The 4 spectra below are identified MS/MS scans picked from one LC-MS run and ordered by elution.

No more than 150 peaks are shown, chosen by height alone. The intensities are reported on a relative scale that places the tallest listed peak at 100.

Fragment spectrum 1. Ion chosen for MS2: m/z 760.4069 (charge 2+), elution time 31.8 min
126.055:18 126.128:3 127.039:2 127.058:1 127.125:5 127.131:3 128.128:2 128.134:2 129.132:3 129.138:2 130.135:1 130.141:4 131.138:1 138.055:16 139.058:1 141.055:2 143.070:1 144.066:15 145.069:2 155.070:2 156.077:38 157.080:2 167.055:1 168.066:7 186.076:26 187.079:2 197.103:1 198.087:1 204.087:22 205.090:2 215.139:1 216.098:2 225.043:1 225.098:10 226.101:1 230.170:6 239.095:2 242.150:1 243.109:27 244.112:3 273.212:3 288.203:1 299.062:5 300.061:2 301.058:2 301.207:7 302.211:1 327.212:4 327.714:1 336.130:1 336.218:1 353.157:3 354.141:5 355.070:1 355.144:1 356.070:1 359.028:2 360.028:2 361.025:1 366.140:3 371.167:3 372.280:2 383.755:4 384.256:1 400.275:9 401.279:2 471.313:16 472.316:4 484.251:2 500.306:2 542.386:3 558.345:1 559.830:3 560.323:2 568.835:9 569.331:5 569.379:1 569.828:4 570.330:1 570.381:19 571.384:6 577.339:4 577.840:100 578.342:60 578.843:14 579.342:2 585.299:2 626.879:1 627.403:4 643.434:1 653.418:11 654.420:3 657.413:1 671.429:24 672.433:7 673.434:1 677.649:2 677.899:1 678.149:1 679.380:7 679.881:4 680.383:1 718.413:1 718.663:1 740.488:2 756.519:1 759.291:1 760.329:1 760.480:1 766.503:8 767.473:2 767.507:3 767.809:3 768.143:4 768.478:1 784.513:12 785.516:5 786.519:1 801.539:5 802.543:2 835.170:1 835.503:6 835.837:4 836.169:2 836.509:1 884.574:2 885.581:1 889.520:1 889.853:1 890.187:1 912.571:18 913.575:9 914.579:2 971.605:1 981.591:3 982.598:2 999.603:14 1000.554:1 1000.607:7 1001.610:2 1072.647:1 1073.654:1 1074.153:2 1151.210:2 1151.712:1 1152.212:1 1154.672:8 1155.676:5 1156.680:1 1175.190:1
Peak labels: y1+ +H at 156.077; y2+ +S at 243.109; y3+ +Q at 371.167; y4+ +L at 484.251; y5+ +T at 585.299; b1+ +(+229.16)-A at 301.207; b2+ +V at 400.275; b3+ +A at 471.313; b4+ +V at 570.381; b5+ +T at 671.429; b6+ +L at 784.513; b7+ +Q at 912.571; b8+ +S at 999.603; y2-H2O+ at 225.098; y3-H2O+ at 353.157; y3-NH3+ at 354.141; b5-H2O+ at 653.418; b6-H2O+ at 766.503; b8-H2O+ at 981.591; a1+ at 273.212; a2+ at 372.280; a4+ at 542.386; a5+ at 643.434; a6+ at 756.519; a7+ at 884.574; a8+ at 971.605; HexNAc fragment oxonium at 138.055; HexNAc fragment oxonium at 144.066; HexNAc-2H2O oxonium at 168.066; HexNAc-H2O oxonium at 186.076; HexNAc oxonium at 204.087; HexHexNAc oxonium at 366.140; Y0++ at 577.840; Y1++ at 679.380; Y0+ at 1154.672; QS-H2O internal at 198.087; TL internal at 215.139; QS internal at 216.098; LQ internal at 242.150; cleaved tag at 230.170; reporter ion at 126.128; reporter ion at 127.125; reporter ion at 127.131; reporter ion at 128.128; reporter ion at 128.134; reporter ion at 129.132; reporter ion at 129.138; reporter ion at 130.135; reporter ion at 130.141; reporter ion at 131.138; HexNAc fragment oxonium isotope at 139.058; HexNAc fragment oxonium isotope at 145.069; y1+ isotope at 157.080; HexNAc-H2O oxonium isotope at 187.079; HexNAc oxonium isotope at 205.090; y2-H2O+ isotope at 226.101; y2+ isotope at 244.112; b1+ isotope at 302.211; y3-NH3+ isotope at 355.144; b2+ isotope at 401.279; b3+ isotope at 472.316; b4+ isotope at 571.384; Y0++ isotope at 578.342; Y0++ 2nd isotope at 578.843; Y0++ 3rd isotope at 579.342; b5-H2O+ isotope at 654.420; b5+ isotope at 672.433; b5+ 2nd isotope at 673.434; Y1++ isotope at 679.881; Y1++ 2nd isotope at 680.383; b6-H2O+ isotope at 767.507; b6+ isotope at 785.516; b6+ 2nd isotope at 786.519; a7+ isotope at 885.581; b7+ isotope at 913.575; b7+ 2nd isotope at 914.579; b8-H2O+ isotope at 982.598; b8+ isotope at 1000.607; b8+ 2nd isotope at 1001.610; Y0+ isotope at 1155.676; Y0+ 2nd isotope at 1156.680
ID: (+229.16)-AVAVTLQSH plus O-linked sugar of composition HexNAc1Hex1 (+365.132 Da), site not determined (confidence 90%)

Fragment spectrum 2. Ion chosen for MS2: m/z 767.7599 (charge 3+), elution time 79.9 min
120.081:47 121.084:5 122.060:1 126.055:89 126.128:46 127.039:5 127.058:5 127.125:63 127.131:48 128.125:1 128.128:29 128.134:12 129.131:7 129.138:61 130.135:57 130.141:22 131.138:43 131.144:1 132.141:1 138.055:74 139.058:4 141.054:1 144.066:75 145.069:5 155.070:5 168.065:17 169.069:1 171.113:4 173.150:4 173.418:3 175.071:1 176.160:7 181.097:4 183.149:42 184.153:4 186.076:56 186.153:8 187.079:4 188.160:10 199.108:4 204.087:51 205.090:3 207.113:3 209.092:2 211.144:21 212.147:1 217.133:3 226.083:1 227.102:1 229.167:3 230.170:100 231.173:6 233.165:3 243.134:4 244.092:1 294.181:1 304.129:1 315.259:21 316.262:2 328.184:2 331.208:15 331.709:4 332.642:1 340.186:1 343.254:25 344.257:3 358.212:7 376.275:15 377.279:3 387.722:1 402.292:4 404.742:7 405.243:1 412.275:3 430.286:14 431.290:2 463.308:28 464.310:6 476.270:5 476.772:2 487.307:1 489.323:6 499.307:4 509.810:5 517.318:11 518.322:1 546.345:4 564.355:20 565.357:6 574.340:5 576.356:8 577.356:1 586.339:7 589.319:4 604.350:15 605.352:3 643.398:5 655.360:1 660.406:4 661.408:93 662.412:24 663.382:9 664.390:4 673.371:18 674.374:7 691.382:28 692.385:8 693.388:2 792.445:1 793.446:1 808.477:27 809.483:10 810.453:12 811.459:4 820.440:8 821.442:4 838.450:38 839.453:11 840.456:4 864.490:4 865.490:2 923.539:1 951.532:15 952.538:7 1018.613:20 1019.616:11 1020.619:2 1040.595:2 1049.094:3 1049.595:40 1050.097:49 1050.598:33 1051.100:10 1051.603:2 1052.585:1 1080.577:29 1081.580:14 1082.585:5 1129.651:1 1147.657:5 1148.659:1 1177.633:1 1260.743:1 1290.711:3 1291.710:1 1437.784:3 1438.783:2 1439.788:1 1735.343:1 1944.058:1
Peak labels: y1+ +K(+229.16) at 376.275; y2+ +S at 463.308; y3+ +T at 564.355; y4+ +P at 661.408; y4++ at 331.208; y5+ +F at 808.477; y5++ at 404.742; y7+ +PI at 1018.613; y7++ at 509.810; y8+ +E at 1147.657; y9+ +I at 1260.743; b1+ +(+229.16)-I at 343.254; b2+ +S at 430.286; b3+ +S at 517.318; b4+ +S at 604.350; b5+ +S at 691.382; b6+ +F at 838.450; b7+ +I at 951.532; b8+ +E at 1080.577; b9+ +P at 1177.633; b10+ +I at 1290.711; b11+ +F at 1437.784; y3-H2O+ at 546.345; y4-H2O+ at 643.398; y8-H2O+ at 1129.651; b2-H2O+ at 412.275; b3-H2O+ at 499.307; b4-H2O+ at 586.339; b5-H2O+ at 673.371; b6-H2O+ at 820.440; a1+ at 315.259; a2+ at 402.292; a3+ at 489.323; a4+ at 576.356; a6+ at 810.453; a7+ at 923.539; a8+ at 1052.585; HexNAc fragment oxonium at 138.055; HexNAc fragment oxonium at 144.066; HexNAc-2H2O oxonium at 168.065; HexNAc-H2O oxonium at 186.076; HexNAc oxonium at 204.087; Y0++ at 1049.595; PT-CO internal at 171.113; SS internal at 175.071; PT-H2O internal at 181.097; PI-CO internal at 183.149; PT internal at 199.108; EP-H2O internal at 209.092; PI internal at 211.144; EP internal at 227.102; IE internal at 243.134; IEP internal at 340.186; PIF internal at 358.212; immonium F at 120.081; cleaved tag at 230.170; reporter ion at 126.128; reporter ion at 127.125; reporter ion at 127.131; reporter ion at 128.125; reporter ion at 128.128; reporter ion at 128.134; reporter ion at 129.131; reporter ion at 129.138; reporter ion at 130.135; reporter ion at 130.141; reporter ion at 131.138; reporter ion at 131.144; immonium F isotope at 121.084; reporter ion isotope at 132.141; HexNAc fragment oxonium isotope at 139.058; HexNAc fragment oxonium isotope at 145.069; HexNAc-2H2O oxonium isotope at 169.069; PI-CO internal isotope at 184.153; HexNAc-H2O oxonium isotope at 187.079; HexNAc oxonium isotope at 205.090; PI internal isotope at 212.147; cleaved tag isotope at 231.173; a1+ isotope at 316.262; y4++ isotope at 331.709; b1+ isotope at 344.257; y1+ isotope at 377.279; y5++ isotope at 405.243; b2+ isotope at 431.290; y2+ isotope at 464.310; b3+ isotope at 518.322; y3+ isotope at 565.357; a4+ isotope at 577.356; b4+ isotope at 605.352; y4+ isotope at 662.412; b5-H2O+ isotope at 674.374; b5+ isotope at 692.385; b5+ 2nd isotope at 693.388; y5+ isotope at 809.483; a6+ isotope at 811.459; b6-H2O+ isotope at 821.442; b6+ isotope at 839.453; b6+ 2nd isotope at 840.456; b7+ isotope at 952.538; y7+ isotope at 1019.616; y7+ 2nd isotope at 1020.619; Y0++ isotope at 1050.097; Y0++ 2nd isotope at 1050.598; Y0++ 3rd isotope at 1051.100; b8+ isotope at 1081.580; b8+ 2nd isotope at 1082.585; y8+ isotope at 1148.659; b10+ isotope at 1291.710; b11+ isotope at 1438.783; b11+ 2nd isotope at 1439.788
ID: (+229.16)-ISSSSFIEPIFPTSK(+229.16) with O-linked sugar of composition HexNAc1 (+203.079 Da); the site is not settled (confidence 90%)

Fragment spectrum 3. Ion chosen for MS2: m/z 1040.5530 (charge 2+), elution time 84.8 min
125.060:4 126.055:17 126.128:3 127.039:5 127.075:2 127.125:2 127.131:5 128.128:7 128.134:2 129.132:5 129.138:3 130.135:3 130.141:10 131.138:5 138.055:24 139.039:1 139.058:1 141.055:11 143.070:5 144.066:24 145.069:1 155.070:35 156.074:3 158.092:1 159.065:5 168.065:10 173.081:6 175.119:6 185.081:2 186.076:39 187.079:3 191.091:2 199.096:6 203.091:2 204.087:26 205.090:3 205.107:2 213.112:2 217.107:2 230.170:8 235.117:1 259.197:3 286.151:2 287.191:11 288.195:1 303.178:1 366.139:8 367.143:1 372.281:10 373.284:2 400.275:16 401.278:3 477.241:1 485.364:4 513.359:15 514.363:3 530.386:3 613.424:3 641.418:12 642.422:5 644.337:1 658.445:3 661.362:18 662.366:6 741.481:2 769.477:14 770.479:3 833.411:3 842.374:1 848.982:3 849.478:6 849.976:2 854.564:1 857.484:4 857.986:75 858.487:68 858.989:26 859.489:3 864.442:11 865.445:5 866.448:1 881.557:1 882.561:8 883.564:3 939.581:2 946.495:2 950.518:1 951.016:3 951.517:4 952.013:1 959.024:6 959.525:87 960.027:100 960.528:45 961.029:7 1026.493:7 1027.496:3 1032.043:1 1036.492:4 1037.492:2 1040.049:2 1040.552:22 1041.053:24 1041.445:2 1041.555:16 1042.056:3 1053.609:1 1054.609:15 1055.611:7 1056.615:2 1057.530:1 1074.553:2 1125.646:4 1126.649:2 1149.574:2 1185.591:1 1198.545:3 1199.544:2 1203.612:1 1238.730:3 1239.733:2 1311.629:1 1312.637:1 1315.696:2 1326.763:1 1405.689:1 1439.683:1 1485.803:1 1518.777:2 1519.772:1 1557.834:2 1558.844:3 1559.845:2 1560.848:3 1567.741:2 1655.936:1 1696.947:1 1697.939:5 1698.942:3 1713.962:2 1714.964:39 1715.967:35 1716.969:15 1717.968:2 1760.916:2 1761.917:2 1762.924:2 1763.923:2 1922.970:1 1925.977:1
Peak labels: y1+ +R at 175.119; y2+ +Q at 303.178; y4+ +SS at 477.241; y6+ +AL at 661.362; y8+ +GD at 833.411; y9+ +I at 946.495; y10+ +Q at 1074.553; y12+ +LQ at 1315.696; b1+ +(+229.16)-G at 287.191; b2+ +L at 400.275; b3+ +L at 513.359; b4+ +Q at 641.418; b5+ +Q at 769.477; b6+ +I at 882.561; b7+ +G at 939.581; b8+ +D at 1054.609; b9+ +A at 1125.646; b10+ +L at 1238.730; y2-NH3+ at 286.151; y10-NH3+ at 1057.530; y11-NH3+ at 1185.591; a1+ at 259.197; a2+ at 372.281; a3+ at 485.364; a4+ at 613.424; a5+ at 741.481; a6+ at 854.564; HexNAc fragment oxonium at 138.055; HexNAc fragment oxonium at 144.066; HexNAc-2H2O oxonium at 168.065; HexNAc-H2O oxonium at 186.076; HexNAc oxonium at 204.087; HexHexNAc oxonium at 366.139; Y0++ at 857.986; Y1++ at 959.525; Y0+ at 1714.964; prec++ at 1040.552; cleaved tag at 230.170; reporter ion at 126.128; reporter ion at 127.125; reporter ion at 127.131; reporter ion at 128.128; reporter ion at 128.134; reporter ion at 129.132; reporter ion at 129.138; reporter ion at 130.135; reporter ion at 130.141; reporter ion at 131.138; HexNAc fragment oxonium isotope at 139.058; HexNAc fragment oxonium isotope at 145.069; HexNAc-H2O oxonium isotope at 187.079; HexNAc oxonium isotope at 205.090; b1+ isotope at 288.195; HexHexNAc oxonium isotope at 367.143; a2+ isotope at 373.284; b2+ isotope at 401.278; b3+ isotope at 514.363; b4+ isotope at 642.422; y6+ isotope at 662.366; b5+ isotope at 770.479; Y0++ isotope at 858.487; Y0++ 2nd isotope at 858.989; Y0++ 3rd isotope at 859.489; b6+ isotope at 883.564; Y1++ isotope at 960.027; Y1++ 2nd isotope at 960.528; Y1++ 3rd isotope at 961.029; prec++ isotope at 1041.053; prec++ 2nd isotope at 1041.555; prec++ 3rd isotope at 1042.056; b8+ isotope at 1055.611; b8+ 2nd isotope at 1056.615; b9+ isotope at 1126.649; b10+ isotope at 1239.733; Y0+ isotope at 1715.967; Y0+ 2nd isotope at 1716.969; Y0+ 3rd isotope at 1717.968
ID: (+229.16)-GLLQQIGDALSSQR with O-linked sugar of composition HexNAc1Hex1 (+365.132 Da) (unlocalised) (confidence 90%)

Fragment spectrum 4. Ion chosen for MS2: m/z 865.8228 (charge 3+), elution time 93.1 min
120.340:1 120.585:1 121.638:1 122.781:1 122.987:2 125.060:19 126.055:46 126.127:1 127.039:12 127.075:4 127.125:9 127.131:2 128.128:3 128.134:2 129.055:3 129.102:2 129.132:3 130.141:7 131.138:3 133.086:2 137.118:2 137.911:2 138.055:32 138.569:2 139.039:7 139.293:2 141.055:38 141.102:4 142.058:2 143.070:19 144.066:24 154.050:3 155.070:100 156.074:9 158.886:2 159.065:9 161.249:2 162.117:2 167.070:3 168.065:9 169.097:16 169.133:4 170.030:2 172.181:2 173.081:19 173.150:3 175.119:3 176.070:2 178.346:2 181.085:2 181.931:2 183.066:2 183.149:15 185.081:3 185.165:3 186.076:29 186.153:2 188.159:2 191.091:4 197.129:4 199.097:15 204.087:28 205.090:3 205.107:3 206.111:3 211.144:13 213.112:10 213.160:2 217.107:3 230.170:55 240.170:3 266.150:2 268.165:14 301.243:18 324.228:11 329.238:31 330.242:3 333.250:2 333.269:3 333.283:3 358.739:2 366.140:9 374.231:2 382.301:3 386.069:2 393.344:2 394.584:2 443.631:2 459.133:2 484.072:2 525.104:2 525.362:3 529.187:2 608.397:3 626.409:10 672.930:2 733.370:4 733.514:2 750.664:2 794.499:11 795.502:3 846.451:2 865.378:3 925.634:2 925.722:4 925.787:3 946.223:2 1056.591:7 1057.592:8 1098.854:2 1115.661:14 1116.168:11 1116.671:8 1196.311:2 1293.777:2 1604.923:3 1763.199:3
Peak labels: y1+ +R at 175.119; y6+ at 733.370; y7+ +L at 846.451; y9+ +PI at 1056.591; y15+ at 1604.923; b1+ +(+229.16)-V at 329.238; b3+ +PV at 525.362; b4+ +T at 626.409; b6+ +PA at 794.499; b4-H2O+ at 608.397; a1+ at 301.243; HexNAc fragment oxonium at 138.055; HexNAc fragment oxonium at 144.066; HexNAc-2H2O oxonium at 168.065; HexNAc-H2O oxonium at 186.076; HexNAc oxonium at 204.087; HexHexNAc oxonium at 366.140; Y0++ at 1115.661; PAP internal at 266.150; PAV internal at 268.165; IPI internal at 324.228; cleaved tag at 230.170; reporter ion at 126.127; reporter ion at 127.125; reporter ion at 127.131; reporter ion at 128.128; reporter ion at 128.134; reporter ion at 129.132; reporter ion at 130.141; reporter ion at 131.138; HexNAc oxonium isotope at 205.090; b1+ isotope at 330.242; b6+ isotope at 795.502; y9+ isotope at 1057.592; Y0++ isotope at 1116.168; Y0++ 2nd isotope at 1116.671
ID: (+229.16)-VPVT(+365.13)PAPAVIPILVIAC(+57.02)DR (confidence 90%)
Share of listed intensity explained: 44% | Protein: Alpha-1,3-mannosyl-glycoprotein 2-beta-N-acetylglucosaminyltransferase (MGAT1, P26572) | Species: Homo sapiens | Residues whose order the peaks leave open: P2-V3, P5-A6, P7-I10, P11-I12, V14-D18

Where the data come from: Organism(s): Homo sapiens. The study asks which biological pathways depend on each of the three main O-glycan initiating enzymes (GalNAc-T1, T2, T3) in keratinocytes. Isogenic HaCaT knockout lines were compared with wild type using transcriptomics, phosphoproteomics and differential O-glycoproteomics. These runs are high pH fractions of one TMT10plex-labelled mix of wild type and knockout clones, enriched for O-glycopeptides by Jacalin lectin. Reduction, alkylation, tryptic digestion, neuraminidase desialylation, TMT10plex labelling of wild type and GALNT1/2/3 knockout clones, Jacalin lectin weak affinity enrichment, high pH fractionation; nanoLC on Orbitrap Fusion with HCD/ETD fragmentation. Sample details: run type: fraction series; strain: HaCaT; material: keratinocyte cell line; extract: Jacalin lectin enriched desialylated O-glycopeptides; method: TMT10plex, Orbitrap Fusion, HCD/ETD; mixed conditions: wild type, GALNT1 knockout, GALNT2 knockout, GALNT3 knockout (three clones each); fraction: high pH fraction 7. The proteins were cleaved with trypsin.